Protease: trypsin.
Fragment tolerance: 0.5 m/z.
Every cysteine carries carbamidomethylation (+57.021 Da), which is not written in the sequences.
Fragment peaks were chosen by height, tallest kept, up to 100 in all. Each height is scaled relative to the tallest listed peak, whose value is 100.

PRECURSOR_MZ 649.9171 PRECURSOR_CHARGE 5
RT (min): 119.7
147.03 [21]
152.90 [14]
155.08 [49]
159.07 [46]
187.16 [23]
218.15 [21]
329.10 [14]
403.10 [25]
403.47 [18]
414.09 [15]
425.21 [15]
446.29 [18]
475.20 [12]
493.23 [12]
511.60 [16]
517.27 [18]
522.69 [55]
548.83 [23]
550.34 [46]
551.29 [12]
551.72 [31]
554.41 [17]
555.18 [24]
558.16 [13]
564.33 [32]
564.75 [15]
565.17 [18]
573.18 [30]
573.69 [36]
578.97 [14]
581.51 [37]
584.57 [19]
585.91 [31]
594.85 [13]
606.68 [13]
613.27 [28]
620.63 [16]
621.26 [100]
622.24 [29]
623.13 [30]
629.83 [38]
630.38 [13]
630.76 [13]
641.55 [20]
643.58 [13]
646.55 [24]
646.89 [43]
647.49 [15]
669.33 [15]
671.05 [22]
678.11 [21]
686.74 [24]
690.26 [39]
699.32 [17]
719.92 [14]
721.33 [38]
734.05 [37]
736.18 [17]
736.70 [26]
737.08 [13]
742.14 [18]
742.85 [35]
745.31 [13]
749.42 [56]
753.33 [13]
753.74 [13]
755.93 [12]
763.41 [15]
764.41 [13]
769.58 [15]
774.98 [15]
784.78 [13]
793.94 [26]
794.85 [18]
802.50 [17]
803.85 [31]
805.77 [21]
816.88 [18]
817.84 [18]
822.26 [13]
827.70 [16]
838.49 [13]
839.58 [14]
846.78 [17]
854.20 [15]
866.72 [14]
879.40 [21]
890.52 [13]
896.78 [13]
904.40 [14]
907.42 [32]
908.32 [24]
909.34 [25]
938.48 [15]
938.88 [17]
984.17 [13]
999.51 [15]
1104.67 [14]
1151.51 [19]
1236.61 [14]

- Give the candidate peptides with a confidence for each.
  RCEAFGWHTIIVDGHSVEELCKAFGQAK [confident, 99%]

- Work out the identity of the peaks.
  y1 147.03
imm W 159.07
y2 218.15
y4 403.10
b3 446.29
b4 517.27
b8++ 522.69
y5 550.34
y5 isotope 551.29
y6 621.26
y6 isotope 622.24
b16+++ 623.13
b10++ 629.83
b6 721.33
y13++ 734.05
y7 749.42
y14++ 802.50
a7 or y16-H2O++ 879.40
b15++ 890.52
b7 907.42
y8 909.34
y10 1151.51

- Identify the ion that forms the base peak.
  The ion at m/z 621.26 is y6, corresponding to the last 6 residues (AFGQAK), charge 1+.